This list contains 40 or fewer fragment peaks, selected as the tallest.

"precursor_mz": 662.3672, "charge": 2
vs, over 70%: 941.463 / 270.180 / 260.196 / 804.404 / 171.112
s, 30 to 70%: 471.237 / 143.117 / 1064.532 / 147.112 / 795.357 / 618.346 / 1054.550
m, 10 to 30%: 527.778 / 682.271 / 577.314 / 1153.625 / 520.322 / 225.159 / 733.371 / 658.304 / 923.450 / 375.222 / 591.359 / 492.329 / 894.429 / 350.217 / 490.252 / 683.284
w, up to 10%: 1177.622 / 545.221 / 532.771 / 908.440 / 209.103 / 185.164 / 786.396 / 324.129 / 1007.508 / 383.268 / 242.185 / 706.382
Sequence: AVVIHADKDDLK (99%)
Modifications: none; Calculated mass: 1322.7194 Da; Precursor mass error: +0.3 ppm; Bonds covered: 10 of 11
Annotated peaks:
143.117: a2
147.112: y1
171.112: b2
209.103: internal HA
242.185: a3
260.196: y2
270.180: b3
324.129: internal HAD
350.217: internal VIH
375.222: y3
383.268: b4
471.237: y8^2+
490.252: y4
492.329: a5
520.322: b5
527.778: y9^2+
532.771: b10^2+
577.314: y10^2+
591.359: b6
618.346: y5
706.382: b7
733.371: y6
786.396: y7-18
804.404: y7
923.450: y8-18
941.463: y8
1054.550: y9
1064.532: b10
1153.625: y10
1177.622: b11

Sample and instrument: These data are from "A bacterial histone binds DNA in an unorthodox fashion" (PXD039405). Recorded for this sample: organism: Bdellovibrio bacteriovorus; material: cells; extract: whole cell extract; method: Q Exactive, HCD, 120 min gradient. Enzyme used for proteolysis: trypsin. Ions fragmented via HCD.